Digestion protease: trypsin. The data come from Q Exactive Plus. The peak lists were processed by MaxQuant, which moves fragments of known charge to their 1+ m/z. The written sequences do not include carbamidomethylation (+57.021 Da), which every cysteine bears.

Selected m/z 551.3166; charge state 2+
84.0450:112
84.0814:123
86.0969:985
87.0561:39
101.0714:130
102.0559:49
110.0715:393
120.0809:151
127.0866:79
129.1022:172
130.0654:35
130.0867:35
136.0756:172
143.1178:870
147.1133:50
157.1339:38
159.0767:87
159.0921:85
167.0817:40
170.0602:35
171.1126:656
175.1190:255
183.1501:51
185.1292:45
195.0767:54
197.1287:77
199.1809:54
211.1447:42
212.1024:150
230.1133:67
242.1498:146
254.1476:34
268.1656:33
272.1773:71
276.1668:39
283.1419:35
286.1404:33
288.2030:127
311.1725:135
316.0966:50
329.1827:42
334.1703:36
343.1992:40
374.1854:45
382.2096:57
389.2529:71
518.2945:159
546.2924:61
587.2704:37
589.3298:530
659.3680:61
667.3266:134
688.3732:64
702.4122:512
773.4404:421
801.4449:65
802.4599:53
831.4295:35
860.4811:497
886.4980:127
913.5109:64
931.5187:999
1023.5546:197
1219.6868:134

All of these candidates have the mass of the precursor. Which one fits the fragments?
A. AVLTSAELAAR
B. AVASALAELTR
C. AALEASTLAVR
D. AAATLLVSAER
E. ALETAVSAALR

AVASALAELTR, option B.

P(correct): 99%
Interpreted peaks: 84.0450: imm. E-H2O, 86.0969: imm. L/I, 102.0559: imm. E, 143.1178: a(2), 157.1339: AL-CO internal, 159.0767: AS internal, 171.1126: b(2), 175.1190: y(1), 185.1292: AL internal, 212.1024: ASA-H2O internal, 230.1133: ASA internal, 242.1498: b(3), 276.1668: y(2), 311.1725: b(4)-H2O, 329.1827: b(4), 343.1992: y(6)-NH3^2, 382.2096: b(5)-H2O, 389.2529: y(3), 518.2945: y(4), 589.3298: y(5), 702.4122: y(6), 860.4811: y(8), 913.5109: y(9)-H2O, 931.5187: y(9)